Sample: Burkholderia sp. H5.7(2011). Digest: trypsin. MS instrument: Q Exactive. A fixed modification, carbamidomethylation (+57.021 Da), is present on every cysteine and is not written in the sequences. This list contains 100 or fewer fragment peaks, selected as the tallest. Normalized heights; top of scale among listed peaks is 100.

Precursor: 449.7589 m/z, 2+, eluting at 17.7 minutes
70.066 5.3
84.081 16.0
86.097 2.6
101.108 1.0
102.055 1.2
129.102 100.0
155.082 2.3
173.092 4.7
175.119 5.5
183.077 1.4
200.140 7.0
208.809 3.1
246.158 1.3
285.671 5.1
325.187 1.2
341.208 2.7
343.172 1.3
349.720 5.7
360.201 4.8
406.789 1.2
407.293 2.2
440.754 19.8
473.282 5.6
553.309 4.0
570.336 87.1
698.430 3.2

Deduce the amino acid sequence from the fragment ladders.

The precursor appears at m/z 449.7589 with charge 2+; its neutral mass is 897.503 Da.

y-ion ladder, read starting at the C-terminus, from H2O plus a proton (19.018):
y1 175.119: +156.101 = R
y2 246.158: +71.039 = A
y3 360.201: +114.043 = N
y4 473.282: +113.081 = L/I
y5 570.336: +97.054 = P
y6 698.430: +128.094 = K
MH+ - last y ion: 200.08 = a gap that fits A + E (order open)

These steps get as far as <gap 200.08>KPLNAR, leaving the gaps open. L = Leu or Ile.

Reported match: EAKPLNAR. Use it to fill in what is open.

Gap 200.08 -> EA (200.080)
The whole peptide comes to 897.503 Da, against 897.503 measured.

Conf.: 0.99
Matched peaks: 570.336 -> y5, 440.754 -> precursor-H2O 2+, 84.081 -> K-NH3 immonium, 200.140 -> internal AK, 349.720 -> y6 2+, 473.282 -> y4, 175.119 -> y1, 70.066 -> P immonium, 285.671 -> y5 2+, 360.201 -> y3, 173.092 -> a2, 553.309 -> y5-NH3, 698.430 -> y6, 341.208 -> y6-NH3 2+, 86.097 -> L/I immonium, 183.077 -> b2-H2O, 343.172 -> y3-NH3, 246.158 -> y2, 102.055 -> a1, 325.187 -> internal PLN, 101.108 -> K immonium